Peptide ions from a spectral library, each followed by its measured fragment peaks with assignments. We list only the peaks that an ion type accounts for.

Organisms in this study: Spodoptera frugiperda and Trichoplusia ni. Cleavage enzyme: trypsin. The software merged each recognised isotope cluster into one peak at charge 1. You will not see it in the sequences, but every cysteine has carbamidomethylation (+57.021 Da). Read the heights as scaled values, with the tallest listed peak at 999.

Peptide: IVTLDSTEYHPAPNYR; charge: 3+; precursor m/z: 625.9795
<peaks>
175.119   35 [y1]
185.165   400 [a2]
187.144   135 [internal TL-CO]
201.125   31 [internal VT]
213.160   240 [b2]
215.139   28 [internal TL]
330.168   35 [internal TLD]
427.716   47 [y7(2+)]
549.277   96 [y4]
717.370   999 [y6]
725.328   161 [y12(2+)]
781.870   121 [y13(2+)]
823.384   44 [y14-H2O(2+)]
854.425   283 [y7]
1017.494   153 [y8]
1334.622   217 [y11]
1663.773   544 [y14]
</peaks>
Probability: 0.99